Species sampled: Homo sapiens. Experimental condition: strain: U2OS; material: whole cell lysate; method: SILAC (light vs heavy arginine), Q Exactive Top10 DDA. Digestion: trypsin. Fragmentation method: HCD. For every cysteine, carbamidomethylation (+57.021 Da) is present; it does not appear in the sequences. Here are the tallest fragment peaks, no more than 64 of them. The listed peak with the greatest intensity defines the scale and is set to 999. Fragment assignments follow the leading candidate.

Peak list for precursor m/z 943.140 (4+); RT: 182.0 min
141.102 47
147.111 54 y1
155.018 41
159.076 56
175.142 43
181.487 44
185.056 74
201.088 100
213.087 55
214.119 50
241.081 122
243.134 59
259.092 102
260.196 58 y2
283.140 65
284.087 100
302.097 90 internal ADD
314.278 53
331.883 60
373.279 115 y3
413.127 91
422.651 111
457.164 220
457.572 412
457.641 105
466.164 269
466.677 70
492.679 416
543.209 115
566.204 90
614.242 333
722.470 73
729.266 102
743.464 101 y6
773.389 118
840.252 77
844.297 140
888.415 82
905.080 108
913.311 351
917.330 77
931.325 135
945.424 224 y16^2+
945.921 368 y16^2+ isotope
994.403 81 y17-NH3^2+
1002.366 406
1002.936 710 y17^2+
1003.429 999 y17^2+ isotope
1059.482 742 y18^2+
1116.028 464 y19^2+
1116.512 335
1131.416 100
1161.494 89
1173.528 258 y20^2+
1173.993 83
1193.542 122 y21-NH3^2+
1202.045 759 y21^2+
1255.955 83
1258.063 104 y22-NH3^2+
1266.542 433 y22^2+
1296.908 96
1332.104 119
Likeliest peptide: (+43.01)-M(+15.99)ESEGGADDSAEEGDLLDDDDNEDRGDDQLELIK (confidence 90%)
Molecular formula: C147H229N41O73S | Explained intensity: 49% | Bond coverage: 11 of 33 | Species: Homo sapiens | Order not fixed by the main ion series: M1-E12, D19-D28, Q29-E31